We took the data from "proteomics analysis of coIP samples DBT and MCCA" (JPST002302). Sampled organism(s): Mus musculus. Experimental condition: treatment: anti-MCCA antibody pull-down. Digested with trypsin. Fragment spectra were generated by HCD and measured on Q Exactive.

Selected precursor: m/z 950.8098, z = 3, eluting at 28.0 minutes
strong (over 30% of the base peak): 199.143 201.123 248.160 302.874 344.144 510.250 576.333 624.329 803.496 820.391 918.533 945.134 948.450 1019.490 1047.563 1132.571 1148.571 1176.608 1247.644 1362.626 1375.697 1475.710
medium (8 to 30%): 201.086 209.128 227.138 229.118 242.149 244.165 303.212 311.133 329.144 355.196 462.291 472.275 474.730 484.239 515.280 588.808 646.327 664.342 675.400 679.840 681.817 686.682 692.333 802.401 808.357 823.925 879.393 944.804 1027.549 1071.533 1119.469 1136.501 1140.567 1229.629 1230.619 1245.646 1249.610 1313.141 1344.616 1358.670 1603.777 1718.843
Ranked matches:
* [Acetyl]-ALQEAHQQALDDLQAEEDKVNTLTK, 0.35
Neutral mass: 2849.408 Da
Identified fragments: a2 at 199.14, int(EA) at 201.09, int(LD-CO) at 201.12, b2-H2O at 209.13, b2 at 227.14, int(LD) at 229.12, int(LQ) at 242.15, y2 at 248.16, int(QEA-H2O) at 311.13, int(QEA) at 329.14, int(LDD) at 344.14, b3 at 355.20, y4 at 462.29, b8 2+ at 474.73, b4 at 484.24, b9 2+ at 510.25, y9-H2O 2+ at 515.28, y5 at 576.33, y10 2+ at 588.81, y11 2+ at 624.33, a6 at 664.34, y6 at 675.40, y12-NH3 2+ at 679.84, b12 2+ at 681.82, b6 at 692.33, y7 at 803.50, b7 at 820.39, y8 at 918.53, parent-H2O 3+ at 944.80, parent-NH3 3+ at 945.13, b8 at 948.45, b9 at 1019.49, y9 at 1047.56, y19-NH3 2+ at 1071.53, b10 at 1132.57, y20 2+ at 1148.57, y10 at 1176.61, y11-H2O at 1229.63, y11-NH3 at 1230.62, y11 at 1247.64, b12-H2O at 1344.62, y12-NH3 at 1358.67, b12 at 1362.63, y12 at 1375.70, b13 at 1475.71, b14 at 1603.78, y15 at 1718.84